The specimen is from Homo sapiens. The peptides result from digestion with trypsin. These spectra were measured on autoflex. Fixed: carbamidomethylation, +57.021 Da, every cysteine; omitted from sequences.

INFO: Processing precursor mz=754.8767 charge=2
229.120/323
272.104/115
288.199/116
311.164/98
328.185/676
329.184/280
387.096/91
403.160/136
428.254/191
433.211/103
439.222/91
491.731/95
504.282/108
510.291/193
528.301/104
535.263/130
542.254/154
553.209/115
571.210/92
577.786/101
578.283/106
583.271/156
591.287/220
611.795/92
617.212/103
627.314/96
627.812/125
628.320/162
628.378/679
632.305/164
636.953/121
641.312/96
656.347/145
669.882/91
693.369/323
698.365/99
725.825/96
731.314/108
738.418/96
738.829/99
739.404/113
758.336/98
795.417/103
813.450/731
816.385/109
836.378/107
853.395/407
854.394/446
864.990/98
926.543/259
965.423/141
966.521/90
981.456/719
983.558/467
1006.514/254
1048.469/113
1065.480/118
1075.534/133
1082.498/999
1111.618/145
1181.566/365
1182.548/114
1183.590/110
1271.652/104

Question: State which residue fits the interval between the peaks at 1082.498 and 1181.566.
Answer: Gap 99.068: valine (V), residue mass 99.068.

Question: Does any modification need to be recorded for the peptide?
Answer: No, none to report.

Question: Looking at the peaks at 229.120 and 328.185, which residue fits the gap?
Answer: The gap equals 99.065 and corresponds to valine (V), which has a residue mass of 99.068.

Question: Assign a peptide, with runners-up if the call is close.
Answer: DLVVTQCGNAIYR
Confidence in the match: almost certain

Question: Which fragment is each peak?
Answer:
229.120	b2
328.185	b3
510.291	b5-H2O
528.301	b5
591.287	y10^2+
632.305	y11-NH3^2+
693.369	y6
816.385	b7
853.395	y7
854.394	y7 isotope
981.456	y8
1065.480	y9-NH3
1082.498	y9
1181.566	y10